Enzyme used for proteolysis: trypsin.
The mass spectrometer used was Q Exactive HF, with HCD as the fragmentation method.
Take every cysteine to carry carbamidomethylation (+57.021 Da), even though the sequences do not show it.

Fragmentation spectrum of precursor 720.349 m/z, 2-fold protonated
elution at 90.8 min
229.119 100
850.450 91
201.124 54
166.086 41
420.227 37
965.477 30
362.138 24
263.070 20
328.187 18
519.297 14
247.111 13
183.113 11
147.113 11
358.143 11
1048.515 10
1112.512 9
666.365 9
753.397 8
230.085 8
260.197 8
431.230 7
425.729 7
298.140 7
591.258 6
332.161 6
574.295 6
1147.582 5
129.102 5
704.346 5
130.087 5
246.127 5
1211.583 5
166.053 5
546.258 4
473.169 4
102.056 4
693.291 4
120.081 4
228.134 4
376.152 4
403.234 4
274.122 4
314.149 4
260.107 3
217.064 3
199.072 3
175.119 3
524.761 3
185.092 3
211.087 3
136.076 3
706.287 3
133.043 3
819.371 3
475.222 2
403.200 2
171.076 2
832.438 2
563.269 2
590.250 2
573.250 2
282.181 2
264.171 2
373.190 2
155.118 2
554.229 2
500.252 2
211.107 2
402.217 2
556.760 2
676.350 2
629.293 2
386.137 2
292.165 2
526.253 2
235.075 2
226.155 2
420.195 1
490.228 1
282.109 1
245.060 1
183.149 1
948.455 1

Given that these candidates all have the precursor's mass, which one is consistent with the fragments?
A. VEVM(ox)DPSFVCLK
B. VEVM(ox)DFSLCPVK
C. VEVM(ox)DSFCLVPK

A, i.e. VEVM(ox)DPSFVCLK. How many b and y ions match? 16 for A, 11 for B and 11 for C.

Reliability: 0.99
Ions assigned:
147.113 y1 +K
260.197 y2 +L
420.227 y3 +C
519.297 y4 +V
666.365 y5 +F
753.397 y6 +S
850.450 y7 +P
425.729 y7^2+
965.477 y8 +D
1112.512 y9 +M(ox)
556.760 y9^2+
1211.583 y10 +V
229.119 b2 +VE
328.187 b3 +V
475.222 b4 +M(ox)
590.250 b5 +D
129.102 y1-H2O
130.087 y1-NH3
402.217 y3-H2O
403.200 y3-NH3
832.438 y7-H2O
948.455 y8-NH3
1048.515 y9-CH4SO
524.761 y9-CH4SO^2+
1147.582 y10-CH4SO
211.107 b2-H2O
526.253 b5-CH4SO
201.124 a2
185.092 int PS
235.075 int M(ox)D-CO
246.127 int CL-CO
247.111 int VM(ox)
260.107 int VC
263.070 int M(ox)D
274.122 int CL
314.149 int PSF-H2O
332.161 int PSF
358.143 int EVM(ox)-H2O
362.138 int VM(ox)D
373.190 int VCL
376.152 int EVM(ox)
431.230 int PSFV
591.258 int PSFVC
704.346 int PSFVCL
102.056 E immonium
120.081 F immonium
133.043 C(cam) immonium